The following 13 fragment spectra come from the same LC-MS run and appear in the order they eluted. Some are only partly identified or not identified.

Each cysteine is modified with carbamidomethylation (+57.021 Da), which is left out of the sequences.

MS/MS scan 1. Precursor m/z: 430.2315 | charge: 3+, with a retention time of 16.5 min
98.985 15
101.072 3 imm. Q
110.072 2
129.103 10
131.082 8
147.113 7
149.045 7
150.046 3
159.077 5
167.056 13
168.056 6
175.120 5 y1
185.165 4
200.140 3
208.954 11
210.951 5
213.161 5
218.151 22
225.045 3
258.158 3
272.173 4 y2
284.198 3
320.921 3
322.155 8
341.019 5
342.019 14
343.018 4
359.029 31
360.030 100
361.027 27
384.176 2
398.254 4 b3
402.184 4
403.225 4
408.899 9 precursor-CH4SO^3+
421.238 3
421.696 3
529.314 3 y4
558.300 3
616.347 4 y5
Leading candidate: RLQM(+15.99)QSEKPR - high
PTMs: oxidation on M4; Cleavages seen: 5 of 9; From protein: ADP/ATP translocase (Esi_0211_0009, D7FR66); Taxon: Ectocarpus siliculosus

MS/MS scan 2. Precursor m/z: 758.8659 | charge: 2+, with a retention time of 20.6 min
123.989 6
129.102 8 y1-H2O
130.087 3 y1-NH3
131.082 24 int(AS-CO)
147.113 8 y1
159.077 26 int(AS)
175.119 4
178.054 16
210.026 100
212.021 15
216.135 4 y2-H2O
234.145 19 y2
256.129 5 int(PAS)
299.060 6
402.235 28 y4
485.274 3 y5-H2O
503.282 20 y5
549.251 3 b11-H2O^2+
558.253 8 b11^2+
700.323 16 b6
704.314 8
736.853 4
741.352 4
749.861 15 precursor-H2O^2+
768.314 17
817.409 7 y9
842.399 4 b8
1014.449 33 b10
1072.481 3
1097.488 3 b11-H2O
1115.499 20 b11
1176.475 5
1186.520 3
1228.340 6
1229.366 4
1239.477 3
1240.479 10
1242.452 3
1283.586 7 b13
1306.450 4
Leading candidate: VAREEDAAGDTPASK - high
PTMs: none; Cleavages seen: 6 of 14; From protein: RRM domain-containing protein (Esi_0042_0051, D7G0W6); Taxon: Ectocarpus siliculosus

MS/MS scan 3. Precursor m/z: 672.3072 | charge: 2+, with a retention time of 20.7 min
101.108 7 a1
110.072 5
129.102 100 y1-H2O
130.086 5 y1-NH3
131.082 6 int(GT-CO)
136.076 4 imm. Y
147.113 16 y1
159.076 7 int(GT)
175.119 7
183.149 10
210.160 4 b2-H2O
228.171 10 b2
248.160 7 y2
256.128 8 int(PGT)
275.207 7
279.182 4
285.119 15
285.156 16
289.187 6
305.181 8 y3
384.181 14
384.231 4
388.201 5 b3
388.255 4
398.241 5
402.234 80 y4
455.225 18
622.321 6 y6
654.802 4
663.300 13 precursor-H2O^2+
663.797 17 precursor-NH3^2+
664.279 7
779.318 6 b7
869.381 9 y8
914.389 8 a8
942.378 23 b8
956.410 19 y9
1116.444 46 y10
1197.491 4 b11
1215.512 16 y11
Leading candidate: KVCSSCGYPGTK - very high
PTMs: only the fixed ones; Cleavages seen: 10 of 11; From protein: Ribosomal protein L37 (Esi_0108_0010, D7FHF6); Taxon: Ectocarpus siliculosus

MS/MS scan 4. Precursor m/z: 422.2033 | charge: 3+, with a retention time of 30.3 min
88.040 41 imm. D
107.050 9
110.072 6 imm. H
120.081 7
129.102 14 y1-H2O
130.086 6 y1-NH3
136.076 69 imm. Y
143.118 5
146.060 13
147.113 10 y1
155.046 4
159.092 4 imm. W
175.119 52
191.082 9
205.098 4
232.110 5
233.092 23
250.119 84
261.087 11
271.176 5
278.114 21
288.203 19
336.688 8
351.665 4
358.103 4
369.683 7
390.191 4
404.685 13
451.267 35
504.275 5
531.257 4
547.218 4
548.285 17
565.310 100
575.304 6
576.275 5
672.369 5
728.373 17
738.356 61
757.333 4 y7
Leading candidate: LAWHSSGTYDK - low

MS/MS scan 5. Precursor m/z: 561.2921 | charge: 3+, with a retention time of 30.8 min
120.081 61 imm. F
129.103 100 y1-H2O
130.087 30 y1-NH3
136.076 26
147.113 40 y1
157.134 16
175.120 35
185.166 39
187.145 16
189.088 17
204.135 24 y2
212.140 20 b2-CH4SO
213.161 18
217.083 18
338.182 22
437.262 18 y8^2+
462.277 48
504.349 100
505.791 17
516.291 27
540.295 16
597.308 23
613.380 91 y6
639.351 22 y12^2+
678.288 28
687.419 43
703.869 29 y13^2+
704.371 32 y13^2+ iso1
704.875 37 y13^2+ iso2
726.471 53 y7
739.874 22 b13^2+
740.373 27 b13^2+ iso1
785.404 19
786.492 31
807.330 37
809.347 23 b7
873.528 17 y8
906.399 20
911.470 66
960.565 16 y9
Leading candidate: M(+15.99)KETSESFLGRPVGK - very high
PTMs: oxidation on M1; Cleavages seen: 8 of 14; From protein: Heat shock protein 70 (Hsp, D8LBY7); Taxon: Ectocarpus siliculosus

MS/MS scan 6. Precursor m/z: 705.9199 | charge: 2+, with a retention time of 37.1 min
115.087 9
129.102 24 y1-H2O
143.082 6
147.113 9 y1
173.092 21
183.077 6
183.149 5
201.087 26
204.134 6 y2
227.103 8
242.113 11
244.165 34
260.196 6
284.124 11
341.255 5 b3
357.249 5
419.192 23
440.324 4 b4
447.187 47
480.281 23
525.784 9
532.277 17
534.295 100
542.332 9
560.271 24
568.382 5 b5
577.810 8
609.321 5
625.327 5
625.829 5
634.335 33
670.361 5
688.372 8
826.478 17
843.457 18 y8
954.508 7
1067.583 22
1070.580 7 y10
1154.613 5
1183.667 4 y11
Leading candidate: KVIVQPTVDVQGK - high
PTMs: none; Cleavages seen: 6 of 12; From protein: Adhesin domain-containing protein (Esi_0024_0144, D8LJ91); Taxon: Ectocarpus siliculosus

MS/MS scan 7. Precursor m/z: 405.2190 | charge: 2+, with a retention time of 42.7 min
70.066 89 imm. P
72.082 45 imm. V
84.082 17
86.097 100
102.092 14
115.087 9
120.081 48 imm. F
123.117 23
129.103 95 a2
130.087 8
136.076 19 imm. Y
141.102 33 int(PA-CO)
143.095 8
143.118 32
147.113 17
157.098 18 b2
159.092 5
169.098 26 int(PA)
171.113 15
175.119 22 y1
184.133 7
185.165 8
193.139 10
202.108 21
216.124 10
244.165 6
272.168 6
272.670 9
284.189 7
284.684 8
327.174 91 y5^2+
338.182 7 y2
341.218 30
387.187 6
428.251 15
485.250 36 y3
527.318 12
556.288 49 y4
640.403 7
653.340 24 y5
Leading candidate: GVPAFYR - very high
PTMs: none; Cleavages seen: 5 of 6; From protein: 5'-3' exoribonuclease (Esi_0561_0009, D7G4F2); Taxon: Ectocarpus siliculosus

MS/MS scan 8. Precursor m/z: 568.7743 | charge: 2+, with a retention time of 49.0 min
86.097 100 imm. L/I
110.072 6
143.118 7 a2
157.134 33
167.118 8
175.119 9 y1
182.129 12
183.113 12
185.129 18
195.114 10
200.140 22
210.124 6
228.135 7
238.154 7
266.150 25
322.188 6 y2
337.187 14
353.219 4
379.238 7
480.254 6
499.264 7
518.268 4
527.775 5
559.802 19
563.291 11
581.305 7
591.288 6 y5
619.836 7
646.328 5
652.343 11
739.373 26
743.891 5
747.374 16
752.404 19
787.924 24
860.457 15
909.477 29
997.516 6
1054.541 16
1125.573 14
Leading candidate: VADM(+15.99)LGPDFR - high
PTMs: oxidation on M4; Cleavages seen: 3 of 9; From protein: Uncharacterized protein (Esi_0231_0015, D7FSC2); Taxon: Ectocarpus siliculosus

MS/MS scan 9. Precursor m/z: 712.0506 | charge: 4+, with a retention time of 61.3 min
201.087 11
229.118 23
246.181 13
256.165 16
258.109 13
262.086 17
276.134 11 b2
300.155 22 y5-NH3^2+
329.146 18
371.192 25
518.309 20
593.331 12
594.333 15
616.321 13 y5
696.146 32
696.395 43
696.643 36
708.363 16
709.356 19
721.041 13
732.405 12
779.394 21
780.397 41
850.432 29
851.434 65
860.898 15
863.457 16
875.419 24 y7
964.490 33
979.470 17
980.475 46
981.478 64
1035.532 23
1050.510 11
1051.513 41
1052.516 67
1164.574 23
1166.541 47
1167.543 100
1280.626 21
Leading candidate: FQGFDEHNYEDDDTASVMQGFQHK - low
Looks chimeric with: AALDAEAADFAEVK [z=2] - y2 246.181, b3 256.165, b4 371.192, y5 593.331, y7 779.394, y8 850.432, y9 979.470, y10 1050.510

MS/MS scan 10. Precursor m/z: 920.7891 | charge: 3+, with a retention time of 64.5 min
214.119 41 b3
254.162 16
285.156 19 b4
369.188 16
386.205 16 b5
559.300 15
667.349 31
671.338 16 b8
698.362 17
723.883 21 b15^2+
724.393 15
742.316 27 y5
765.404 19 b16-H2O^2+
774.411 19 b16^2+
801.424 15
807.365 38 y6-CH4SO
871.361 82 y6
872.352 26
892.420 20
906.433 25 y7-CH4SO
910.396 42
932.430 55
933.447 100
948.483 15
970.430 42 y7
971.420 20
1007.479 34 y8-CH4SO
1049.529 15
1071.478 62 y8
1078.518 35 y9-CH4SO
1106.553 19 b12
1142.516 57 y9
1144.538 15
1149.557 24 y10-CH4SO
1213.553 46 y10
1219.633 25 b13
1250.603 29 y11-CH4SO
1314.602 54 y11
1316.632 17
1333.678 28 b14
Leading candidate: AAAATGEVKGSYLNITAATVEQM(+15.99)YER - very high
PTMs: oxidation on M23; Cleavages seen: 14 of 25; From protein: Ribulose bisphosphate carboxylase large chain (rbcL, P24313); Taxon: Ectocarpus siliculosus

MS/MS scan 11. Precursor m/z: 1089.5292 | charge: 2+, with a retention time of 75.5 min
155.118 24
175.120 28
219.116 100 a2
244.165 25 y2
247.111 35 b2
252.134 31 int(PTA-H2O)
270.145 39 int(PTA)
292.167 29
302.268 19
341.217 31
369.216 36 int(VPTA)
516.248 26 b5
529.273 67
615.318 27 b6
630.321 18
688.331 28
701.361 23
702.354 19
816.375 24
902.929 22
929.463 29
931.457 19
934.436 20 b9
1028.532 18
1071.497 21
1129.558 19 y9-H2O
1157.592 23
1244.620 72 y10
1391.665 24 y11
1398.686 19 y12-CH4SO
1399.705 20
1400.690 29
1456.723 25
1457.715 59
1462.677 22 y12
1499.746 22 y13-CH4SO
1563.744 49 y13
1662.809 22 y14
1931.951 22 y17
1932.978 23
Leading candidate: M(+15.99)VPTAVTAM(+15.99)PFLETSYYKP - high
PTMs: oxidation on M1 and oxidation on M9; Cleavages seen: 7 of 18; From protein: Aminomethyltransferase (Esi_0046_0033, D7G1U3); Taxon: Ectocarpus siliculosus

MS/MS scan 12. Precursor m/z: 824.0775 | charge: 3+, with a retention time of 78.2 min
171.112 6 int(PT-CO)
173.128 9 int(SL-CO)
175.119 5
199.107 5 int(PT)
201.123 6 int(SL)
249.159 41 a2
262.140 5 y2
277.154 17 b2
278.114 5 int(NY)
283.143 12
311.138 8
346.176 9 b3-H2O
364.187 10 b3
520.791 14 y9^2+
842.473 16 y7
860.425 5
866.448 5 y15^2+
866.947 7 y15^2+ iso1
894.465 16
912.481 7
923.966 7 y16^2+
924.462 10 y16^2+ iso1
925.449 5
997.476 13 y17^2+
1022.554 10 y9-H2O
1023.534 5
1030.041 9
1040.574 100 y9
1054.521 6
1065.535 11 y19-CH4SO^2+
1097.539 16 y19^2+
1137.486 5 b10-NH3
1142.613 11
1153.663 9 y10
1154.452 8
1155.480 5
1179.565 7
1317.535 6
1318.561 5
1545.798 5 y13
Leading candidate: IYSLM(+15.99)DSVDNYIPTPVRDIDK - very high
PTMs: oxidation on M5; Cleavages seen: 10 of 20; From protein: Elongation factor Tu, chloroplastic (tufA, D1J725); Taxon: Ectocarpus siliculosus

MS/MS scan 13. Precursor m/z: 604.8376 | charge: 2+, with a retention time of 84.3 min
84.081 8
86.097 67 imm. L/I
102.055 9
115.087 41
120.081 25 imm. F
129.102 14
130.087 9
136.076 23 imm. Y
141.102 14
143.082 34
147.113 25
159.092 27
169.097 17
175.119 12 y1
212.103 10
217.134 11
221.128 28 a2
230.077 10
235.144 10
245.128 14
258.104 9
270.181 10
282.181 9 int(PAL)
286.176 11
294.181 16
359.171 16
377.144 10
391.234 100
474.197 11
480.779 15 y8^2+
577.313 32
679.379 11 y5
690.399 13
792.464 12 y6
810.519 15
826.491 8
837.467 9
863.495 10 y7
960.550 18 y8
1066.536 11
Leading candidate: TFPALLDLYR - very high
PTMs: none; Cleavages seen: 5 of 9; From protein: Glucose-6-phosphate 1-dehydrogenase (G6PDH, D7FLD0); Taxon: Ectocarpus siliculosus

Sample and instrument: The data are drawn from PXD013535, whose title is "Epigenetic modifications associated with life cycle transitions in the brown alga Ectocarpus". Sample origin: Ectocarpus siliculosus. The study surveys histone post-translational modifications in the brown alga Ectocarpus by mass spectrometry of gel-purified histones. It combines this census with ChIP-seq and RNA-seq of sporophyte and gametophyte generations to relate histone marks to generation-biased gene expression. The deposited runs are identification runs. The sample: strain: Ec32; material: histones from isolated nuclei; extract: acid-extracted histones, SDS-PAGE gel band, protease digest. Cleavage enzyme: trypsin. Instrument: Q Exactive HF-X, HCD.